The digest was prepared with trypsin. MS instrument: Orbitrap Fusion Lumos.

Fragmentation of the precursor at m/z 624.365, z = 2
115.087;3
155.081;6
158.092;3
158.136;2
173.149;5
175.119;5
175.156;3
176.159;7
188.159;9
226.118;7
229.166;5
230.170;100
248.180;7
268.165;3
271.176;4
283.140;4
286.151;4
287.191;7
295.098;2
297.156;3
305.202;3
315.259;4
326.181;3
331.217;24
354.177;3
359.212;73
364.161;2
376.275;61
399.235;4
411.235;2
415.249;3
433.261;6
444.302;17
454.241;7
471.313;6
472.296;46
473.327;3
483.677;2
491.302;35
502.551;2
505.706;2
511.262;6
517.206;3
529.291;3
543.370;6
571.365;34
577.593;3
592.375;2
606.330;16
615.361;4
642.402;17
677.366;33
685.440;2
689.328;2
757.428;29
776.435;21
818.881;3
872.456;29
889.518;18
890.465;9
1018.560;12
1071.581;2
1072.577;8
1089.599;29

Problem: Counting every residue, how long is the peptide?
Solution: 7 residues in total.

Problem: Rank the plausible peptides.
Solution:
1. [+229.1629]-EIVADDK[+229.1629]	confident

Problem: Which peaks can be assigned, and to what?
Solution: whole tag at 230.170, a1 at 331.217, b1 at 359.212, y1 at 376.275, a2 at 444.302, b2 at 472.296, y2 at 491.302, a3 at 543.370, b3 at 571.365, y3 at 606.330, parent-18(2+) at 615.361, b4 at 642.402, y4 at 677.366, b5 at 757.428, y5 at 776.435, b6 at 872.456, y6 at 889.518

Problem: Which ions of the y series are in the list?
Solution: y1, y2, y3, y4, y5 and y6.

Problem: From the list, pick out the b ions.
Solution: b1, b2, b3, b4, b5 and b6.

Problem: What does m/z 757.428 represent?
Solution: mz=757.428; ion=b5; description=the first 5 residues (EIVAD), charge 1+

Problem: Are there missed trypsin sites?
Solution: No.